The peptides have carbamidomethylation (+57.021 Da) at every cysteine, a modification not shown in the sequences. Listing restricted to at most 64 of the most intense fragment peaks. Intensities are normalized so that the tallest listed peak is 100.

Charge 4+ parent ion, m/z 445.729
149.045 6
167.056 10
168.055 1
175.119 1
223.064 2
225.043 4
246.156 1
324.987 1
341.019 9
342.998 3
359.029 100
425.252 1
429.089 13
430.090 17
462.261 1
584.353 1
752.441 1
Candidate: ADEKVDESGPPAPSKPR
Probability correct: 90%
Next best: none
Modifications: none; Elemental formula: C75H122N22O28; Share of listed intensity explained: 3%; Cleavages seen: 4 of 16; Neutral mass: 1778.887 Da; Residues whose order the peaks leave open: A1-G9, P11-A12, P13-P16
Fragment assignments:
149.045 6 ?
167.056 10 ?
168.055 1 ?
175.119 1 y1
223.064 2 ?
225.043 4 ?
246.156 1 ?
324.987 1 ?
341.019 9 ?
342.998 3 ?
359.029 100 ?
425.252 1 y8++
429.089 13 ?
430.090 17 ?
462.261 1 ?
584.353 1 y5
752.441 1 y7

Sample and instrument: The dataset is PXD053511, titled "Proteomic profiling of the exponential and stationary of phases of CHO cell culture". This one is from Cricetulus griseus. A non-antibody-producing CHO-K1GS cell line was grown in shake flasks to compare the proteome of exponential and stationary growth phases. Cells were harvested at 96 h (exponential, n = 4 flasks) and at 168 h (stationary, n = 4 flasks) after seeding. The protease used was trypsin. Instrument and fragmentation method: Orbitrap Eclipse, HCD.